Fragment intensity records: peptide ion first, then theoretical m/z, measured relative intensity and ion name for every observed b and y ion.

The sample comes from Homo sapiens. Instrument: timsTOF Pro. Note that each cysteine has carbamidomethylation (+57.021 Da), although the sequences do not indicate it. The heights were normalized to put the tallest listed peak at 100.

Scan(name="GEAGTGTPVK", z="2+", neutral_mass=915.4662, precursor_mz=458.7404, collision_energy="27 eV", mzs=[343.234, 444.282, 501.303, 602.351, 659.372, 730.409], intensities=[100, 37, 58, 46, 60, 77], assignment=["y3", "y4", "y5", "y6", "y7", "y8"])

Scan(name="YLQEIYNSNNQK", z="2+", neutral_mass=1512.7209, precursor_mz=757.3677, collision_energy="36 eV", mzs=[275.171, 277.155, 389.214, 405.213, 503.257, 534.256, 590.289, 647.340, 704.332, 810.403, 867.396, 924.446, 980.480, 1011.478, 1109.522, 1125.521, 1237.581, 1239.564, 1350.665, 1367.623], intensities=[6, 17, 18, 30, 19, 24, 23, 17, 55, 12, 100, 8, 22, 1, 49, 3, 24, 2, 2, 3], assignment=["y2", "b2", "y3", "b3", "y4", "b4", "y5", "b5", "y6", "b6", "y7", "b7", "y8", "b8", "y9", "b9", "y10", "b10", "y11", "b11"])

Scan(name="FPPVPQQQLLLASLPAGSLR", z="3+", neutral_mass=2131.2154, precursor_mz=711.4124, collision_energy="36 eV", mzs=[342.181, 441.250, 600.346, 666.361, 713.430, 794.420, 800.462, 846.494, 871.500, 922.478, 984.584, 1097.668, 1148.646, 1261.730], intensities=[60, 65, 100, 55, 84, 48, 45, 86, 33, 34, 39, 32, 46, 41], assignment=["b3", "b4", "y6", "b6", "y7", "b7", "y8", "y16^2", "y9", "b8", "y10", "y11", "b10", "b11"])

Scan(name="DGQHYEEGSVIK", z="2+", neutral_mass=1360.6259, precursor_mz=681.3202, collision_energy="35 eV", mzs=[438.173, 503.319, 601.237, 632.361, 730.279, 761.404, 924.467, 1003.375, 1061.526, 1102.444], intensities=[97, 81, 81, 62, 70, 93, 80, 75, 100, 38], assignment=["b4", "y5", "b5", "y6", "b6", "y7", "y8", "b9", "y9", "b10"])

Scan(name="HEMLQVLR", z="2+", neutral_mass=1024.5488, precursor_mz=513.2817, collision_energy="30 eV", mzs=[267.109, 511.233, 515.330, 628.414, 639.292, 738.360, 759.455, 888.497], intensities=[37, 33, 43, 35, 28, 29, 100, 33], assignment=["b2", "b4", "y4", "y5", "b5", "b6", "y6", "y7"])

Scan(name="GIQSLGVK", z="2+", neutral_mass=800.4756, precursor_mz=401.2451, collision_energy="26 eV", mzs=[299.171, 303.203, 386.203, 416.287, 503.319, 631.377], intensities=[32, 35, 31, 45, 36, 100], assignment=["b3", "y3", "b4", "y4", "y5", "y6"])

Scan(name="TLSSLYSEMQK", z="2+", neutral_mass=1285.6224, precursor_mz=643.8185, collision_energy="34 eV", mzs=[406.212, 622.286, 752.383, 785.350, 881.425, 898.434, 985.466, 1072.498], intensities=[74, 47, 37, 37, 54, 32, 34, 100], assignment=["y3", "y5", "b7", "y6", "b8", "y7", "y8", "y9"])